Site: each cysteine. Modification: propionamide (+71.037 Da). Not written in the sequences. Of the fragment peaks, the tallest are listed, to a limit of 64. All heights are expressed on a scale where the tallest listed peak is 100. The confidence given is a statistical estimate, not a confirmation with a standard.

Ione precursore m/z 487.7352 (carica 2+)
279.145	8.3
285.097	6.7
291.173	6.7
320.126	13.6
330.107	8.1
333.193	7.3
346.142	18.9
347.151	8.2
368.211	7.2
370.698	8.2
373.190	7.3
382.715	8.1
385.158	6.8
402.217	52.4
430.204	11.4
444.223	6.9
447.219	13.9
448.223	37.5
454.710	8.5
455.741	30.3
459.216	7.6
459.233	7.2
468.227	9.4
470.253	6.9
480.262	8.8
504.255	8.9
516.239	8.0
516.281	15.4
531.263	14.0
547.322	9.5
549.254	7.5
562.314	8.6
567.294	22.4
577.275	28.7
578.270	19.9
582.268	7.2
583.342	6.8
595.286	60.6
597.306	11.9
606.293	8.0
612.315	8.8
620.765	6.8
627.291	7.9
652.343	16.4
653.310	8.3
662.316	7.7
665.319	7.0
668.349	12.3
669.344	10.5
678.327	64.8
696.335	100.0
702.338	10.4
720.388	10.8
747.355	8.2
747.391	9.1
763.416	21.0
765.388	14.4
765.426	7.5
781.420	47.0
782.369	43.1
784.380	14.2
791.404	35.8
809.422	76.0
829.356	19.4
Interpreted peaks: 333.19 = b3 +KGF, 448.22 = b4 +D, 595.29 = b5 +F, 696.34 = b6 +T, 809.42 = b7 +L, 430.20 = b4-H2O, 577.28 = b5-H2O, 578.27 = b5-NH3, 678.33 = b6-H2O, 791.40 = b7-H2O, 567.29 = a5, 455.74 = p-CH4SO²⁺, 320.13 = internal GFD
Best match: KGFDFTLM(+15.99)
Probability: 0.95
Calculated monoisotopic mass: 973.4579 Da
Matched intensity: 45%
Cleavages seen: 5 of 7
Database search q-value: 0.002
Cleavage: one end was not made by the enzyme

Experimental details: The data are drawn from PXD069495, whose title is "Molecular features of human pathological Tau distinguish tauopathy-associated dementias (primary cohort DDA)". The sample is from Homo sapiens. Experimental condition: material: cerebral cortex; clinical group: chronic traumatic encephalopathy; extract: sarkosyl-insoluble fraction. Digestion: trypsin. The mass spectrometer was timsTOF Pro.